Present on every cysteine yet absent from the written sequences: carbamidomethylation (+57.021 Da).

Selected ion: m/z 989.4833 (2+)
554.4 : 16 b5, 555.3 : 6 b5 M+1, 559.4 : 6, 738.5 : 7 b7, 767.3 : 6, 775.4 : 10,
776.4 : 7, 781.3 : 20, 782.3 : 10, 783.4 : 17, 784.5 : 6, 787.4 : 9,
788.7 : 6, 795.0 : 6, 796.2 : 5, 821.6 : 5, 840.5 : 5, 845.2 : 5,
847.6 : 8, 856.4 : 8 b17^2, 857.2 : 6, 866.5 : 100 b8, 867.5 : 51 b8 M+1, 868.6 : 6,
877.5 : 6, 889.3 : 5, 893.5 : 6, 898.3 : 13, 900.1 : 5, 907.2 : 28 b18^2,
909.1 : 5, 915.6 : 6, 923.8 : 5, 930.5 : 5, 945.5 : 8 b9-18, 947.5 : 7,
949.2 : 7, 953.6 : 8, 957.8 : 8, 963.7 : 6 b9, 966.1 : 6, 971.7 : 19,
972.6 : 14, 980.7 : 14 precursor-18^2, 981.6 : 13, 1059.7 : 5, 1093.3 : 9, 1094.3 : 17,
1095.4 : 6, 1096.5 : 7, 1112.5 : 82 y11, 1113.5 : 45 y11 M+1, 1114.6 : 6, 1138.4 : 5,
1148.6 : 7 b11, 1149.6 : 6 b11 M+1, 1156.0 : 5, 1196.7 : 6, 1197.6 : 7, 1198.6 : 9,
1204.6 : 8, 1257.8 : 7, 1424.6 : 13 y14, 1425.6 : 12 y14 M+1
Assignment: RGILNPSQPGQSSSSSQTF 90%
Formula: C82H132N26O31
Theoretical neutral mass: 1976.9552 Da
Precursor error: -1.6 ppm
Explained intensity: 52%
Source protein: Corneodesmosin (CDSN, Q15517)
Residues: 184-202
Protein's organism: Homo sapiens

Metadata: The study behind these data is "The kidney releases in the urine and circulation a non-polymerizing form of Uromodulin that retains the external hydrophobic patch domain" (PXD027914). Origin (species): Homo sapiens. Experimental condition: method: Orbitrap Fusion Lumos, chymotrypsin digest, CID. The peptides result from digestion with chymotrypsin. Fragmentation technique: CID. Low-resolution MS/MS; allow 0.5 m/z on fragment masses.